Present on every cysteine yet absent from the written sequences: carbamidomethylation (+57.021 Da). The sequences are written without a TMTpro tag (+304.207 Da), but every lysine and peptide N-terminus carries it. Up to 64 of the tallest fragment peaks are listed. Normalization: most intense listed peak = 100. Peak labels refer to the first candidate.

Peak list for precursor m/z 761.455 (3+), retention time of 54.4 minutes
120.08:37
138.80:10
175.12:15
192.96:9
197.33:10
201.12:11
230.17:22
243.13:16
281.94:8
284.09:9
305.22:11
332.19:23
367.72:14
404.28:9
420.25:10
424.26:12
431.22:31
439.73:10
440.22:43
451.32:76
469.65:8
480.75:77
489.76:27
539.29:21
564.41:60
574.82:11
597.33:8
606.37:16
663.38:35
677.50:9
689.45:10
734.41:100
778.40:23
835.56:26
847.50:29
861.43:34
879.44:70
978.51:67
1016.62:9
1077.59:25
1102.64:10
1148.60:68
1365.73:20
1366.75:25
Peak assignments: 451.32 (y1 +K) | 564.41 (y2 +L) | 677.50 (y3 +I) | 835.56 (y5 +TG) | 778.40 (b4) | 879.44 (b5 +T) | 978.51 (b6 +V) | 1077.59 (b7 +V) | 1148.60 (b8 +A) | 861.43 (b5-H2O) | 305.22 (whole tag)
Plausible peptides:
  TQEDTVVALSVTGILK | confident
PTMs: only the fixed ones | Calculated mass: 2281.3390 Da | Bonds covered: 9 of 15 | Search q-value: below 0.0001 | Source protein: WD repeat-containing protein 7 (Wdr7, Q920I9) | Location: 172-187 | Protein's organism: Mus musculus | Observed mass: 2281.343 Da | Order not shown by the fragments: T1-D4, L9-V11, T12-G13

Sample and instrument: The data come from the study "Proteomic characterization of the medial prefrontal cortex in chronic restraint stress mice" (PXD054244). The sample comes from Mus musculus. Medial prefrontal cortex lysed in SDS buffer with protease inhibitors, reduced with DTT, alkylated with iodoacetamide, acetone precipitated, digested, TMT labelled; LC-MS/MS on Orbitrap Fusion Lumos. Conditions of this sample: material: medial prefrontal cortex. Protease: trypsin. MS instrument: Orbitrap Fusion Lumos.